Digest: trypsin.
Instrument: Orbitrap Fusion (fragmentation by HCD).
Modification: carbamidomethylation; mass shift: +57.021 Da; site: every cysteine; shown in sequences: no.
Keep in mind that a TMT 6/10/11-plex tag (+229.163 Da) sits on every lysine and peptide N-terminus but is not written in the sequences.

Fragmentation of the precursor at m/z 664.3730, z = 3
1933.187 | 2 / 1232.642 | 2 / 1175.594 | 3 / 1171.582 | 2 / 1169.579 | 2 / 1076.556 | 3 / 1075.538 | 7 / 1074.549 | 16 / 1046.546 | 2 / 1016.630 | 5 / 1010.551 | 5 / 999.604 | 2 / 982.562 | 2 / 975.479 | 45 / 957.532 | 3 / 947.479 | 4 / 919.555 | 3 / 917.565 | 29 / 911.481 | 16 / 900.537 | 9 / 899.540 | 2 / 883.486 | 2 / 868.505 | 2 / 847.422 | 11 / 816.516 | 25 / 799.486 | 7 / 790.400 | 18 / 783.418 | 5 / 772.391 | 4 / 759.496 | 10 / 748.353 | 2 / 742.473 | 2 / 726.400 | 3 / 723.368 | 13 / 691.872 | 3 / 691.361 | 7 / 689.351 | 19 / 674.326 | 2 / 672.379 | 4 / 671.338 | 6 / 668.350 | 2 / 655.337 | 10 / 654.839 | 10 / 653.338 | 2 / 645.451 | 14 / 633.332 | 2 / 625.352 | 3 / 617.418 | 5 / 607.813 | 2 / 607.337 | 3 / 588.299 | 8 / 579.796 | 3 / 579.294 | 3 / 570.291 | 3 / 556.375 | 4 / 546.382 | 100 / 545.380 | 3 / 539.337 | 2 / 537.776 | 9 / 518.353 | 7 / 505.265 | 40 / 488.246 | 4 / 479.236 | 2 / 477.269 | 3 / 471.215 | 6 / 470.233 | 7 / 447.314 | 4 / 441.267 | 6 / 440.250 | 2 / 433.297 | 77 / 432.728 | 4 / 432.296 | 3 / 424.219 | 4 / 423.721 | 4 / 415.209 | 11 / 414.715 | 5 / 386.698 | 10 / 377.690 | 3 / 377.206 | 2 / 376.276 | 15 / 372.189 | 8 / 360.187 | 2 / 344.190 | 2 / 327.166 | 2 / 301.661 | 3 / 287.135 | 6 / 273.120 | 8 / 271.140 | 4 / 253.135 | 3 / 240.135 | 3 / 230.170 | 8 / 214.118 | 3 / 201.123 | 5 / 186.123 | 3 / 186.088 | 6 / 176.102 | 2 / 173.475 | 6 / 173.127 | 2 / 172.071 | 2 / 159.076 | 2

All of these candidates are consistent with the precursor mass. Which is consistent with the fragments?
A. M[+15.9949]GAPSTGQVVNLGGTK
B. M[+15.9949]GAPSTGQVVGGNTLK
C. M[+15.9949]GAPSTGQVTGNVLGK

C, sequence M[+15.9949]GAPSTGQVTGNVLGK.

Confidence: 99%
Peak annotations: [(376.276, "y1+"), (433.297, "y2+"), (546.382, "y3+"), (645.451, "y4+"), (759.496, "y5+"), (816.516, "y6+"), (917.565, "y7+"), (1016.630, "y8+"), (377.206, "b1+"), (505.265, "b3+"), (689.351, "b5+"), (790.400, "b6+"), (847.422, "b7+"), (975.479, "b8+"), (1074.549, "b9+"), (1175.594, "b10+"), (742.473, "y5-NH3+"), (799.486, "y6-NH3+"), (900.537, "y7-NH3+"), (999.604, "y8-NH3+"), (441.267, "b3-CH4SO+"), (625.352, "b5-CH4SO+"), (671.338, "b5-H2O+"), (726.400, "b6-CH4SO+"), (772.391, "b6-H2O+"), (783.418, "b7-CH4SO+"), (911.481, "b8-CH4SO+"), (1010.551, "b9-CH4SO+"), (477.269, "a3+"), (947.479, "a8+"), (1046.546, "a9+"), (159.076, "int TG"), (172.071, "int GN"), (173.127, "int VT-CO"), (186.088, "int GQ"), (186.123, "int NV-CO"), (201.123, "int VT"), (214.118, "int NV"), (271.140, "int GNV"), (273.120, "int TGN"), (287.135, "int TGQ"), (372.189, "int VTGN"), (570.291, "int PSTGQV"), (230.170, "intact tag")]